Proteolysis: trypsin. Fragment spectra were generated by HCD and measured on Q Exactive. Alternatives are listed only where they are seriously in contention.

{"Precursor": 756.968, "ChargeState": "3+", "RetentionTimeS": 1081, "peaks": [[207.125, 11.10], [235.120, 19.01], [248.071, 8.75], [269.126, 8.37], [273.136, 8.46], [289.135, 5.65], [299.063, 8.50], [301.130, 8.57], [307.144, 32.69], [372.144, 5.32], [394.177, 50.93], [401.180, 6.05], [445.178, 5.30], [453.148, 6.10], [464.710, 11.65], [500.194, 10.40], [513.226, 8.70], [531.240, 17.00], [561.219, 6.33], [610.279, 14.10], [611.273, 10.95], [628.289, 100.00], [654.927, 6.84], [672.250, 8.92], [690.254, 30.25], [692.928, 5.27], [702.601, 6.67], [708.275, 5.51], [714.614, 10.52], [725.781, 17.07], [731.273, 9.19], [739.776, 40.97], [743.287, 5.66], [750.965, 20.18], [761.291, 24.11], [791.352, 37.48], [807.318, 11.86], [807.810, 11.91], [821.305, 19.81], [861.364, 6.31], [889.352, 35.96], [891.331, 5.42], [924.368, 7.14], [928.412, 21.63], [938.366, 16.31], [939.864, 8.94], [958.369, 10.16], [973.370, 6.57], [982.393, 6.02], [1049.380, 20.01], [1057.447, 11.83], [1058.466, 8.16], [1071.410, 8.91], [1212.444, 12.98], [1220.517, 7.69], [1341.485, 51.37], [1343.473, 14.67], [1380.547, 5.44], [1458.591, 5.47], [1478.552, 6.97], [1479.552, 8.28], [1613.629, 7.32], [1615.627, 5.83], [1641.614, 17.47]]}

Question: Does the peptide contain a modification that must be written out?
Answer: Yes, the peptide has carbamidomethylation on C4, carbamidomethylation on C8 and carbamidomethylation on C16.

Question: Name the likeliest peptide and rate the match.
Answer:
#1 ERDC[+57.0215]EAQC[+57.0215]YEHYPHSC[+57.0215]K [0.99]

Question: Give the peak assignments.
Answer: 307.144 is y(2)+, 394.177 is y(3)+, 531.240 is y(4)+, 628.289 is y(5)+, 791.352 is y(6)+, 928.412 is y(7)+, 464.710 is y(7)++, 1057.447 is y(8)+, 1220.517 is y(9)+, 1380.547 is y(10)+, 401.180 is b(3)+, 690.254 is b(5)+, 761.291 is b(6)+, 889.352 is b(7)+, 445.178 is b(7)++, 1049.380 is b(8)+, 1212.444 is b(9)+, 1341.485 is b(10)+, 1478.552 is b(11)+, 739.776 is b(11)++, 1641.614 is b(12)+, 821.305 is b(12)++, 938.366 is b(14)++, 289.135 is y(2)-H2O+, 513.226 is y(4)-H2O+, 610.279 is y(5)-H2O+, 269.126 is b(2)-NH3+, 743.287 is b(6)-H2O+, 372.144 is b(6)-H2O++, 973.370 is b(15)-NH3++, 750.965 is p-H2O+++, 207.125 is internal-PH-CO, 235.120 is internal-PH, 248.071 is internal-SC[+57.0215], 273.136 is internal-HY-CO, 301.130 is internal-HY, 453.148 is internal-C[+57.0215]YE, 1479.552 is b(11)+ isotope

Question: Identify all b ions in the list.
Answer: b3, b5, b6, b7, b8, b9, b10, b11, b12 and b14.

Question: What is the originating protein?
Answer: Defensin-like protein 205 (At3g05730, Q9M9M3, Arabidopsis thaliana), residues 46 to 62 (shared; other genes: 1).

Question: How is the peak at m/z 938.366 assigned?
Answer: What appears at m/z 938.366 is b(14)++, namely the first 14 residues (ERDCEAQCYEHYPH), charge 2+.

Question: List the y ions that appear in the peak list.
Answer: y2, y3, y4, y5, y6, y7, y8, y9 and y10.